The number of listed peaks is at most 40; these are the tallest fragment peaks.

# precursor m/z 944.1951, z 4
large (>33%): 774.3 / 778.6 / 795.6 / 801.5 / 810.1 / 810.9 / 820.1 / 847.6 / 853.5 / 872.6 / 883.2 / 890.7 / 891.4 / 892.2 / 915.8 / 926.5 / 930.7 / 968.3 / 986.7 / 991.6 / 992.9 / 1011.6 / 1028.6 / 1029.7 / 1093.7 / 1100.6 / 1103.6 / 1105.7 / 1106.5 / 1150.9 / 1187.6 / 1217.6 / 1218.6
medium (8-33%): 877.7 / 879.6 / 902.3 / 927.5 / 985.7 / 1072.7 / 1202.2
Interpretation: DVDETKDWIDEKDEALNSDNFGHDLASVQALQR
Assignment confidence: confident, 99%
Monoisotopic mass: 3772.7453 Da; Share of listed intensity explained: 19%; Bonds covered: 8 of 32; Protein: Spectrin alpha chain (CGI_10025721, K1R401); Location: 1198-1230; Species: Magallana gigas; Observed mass: 3772.751 Da; Order not fixed by the main ion series: D1-D10, E11-K12, D13-E14, A15-N17, S18-H23, S27-R33
Fragment ions: y7 801.5; y8 872.6; y16++ 879.6; y9 985.7; y19++ 1028.6; y10 1100.6; y21++ 1150.9; b10 1217.6

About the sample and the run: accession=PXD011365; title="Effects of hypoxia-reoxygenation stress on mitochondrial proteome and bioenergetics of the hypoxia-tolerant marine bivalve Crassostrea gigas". This one is from Magallana gigas. Sample conditions: material: gill mitochondria; extract: phosphoprotein-enriched mitochondrial proteins. The peptides result from digestion with trypsin. Fragment m/z values are accurate only to about 0.5.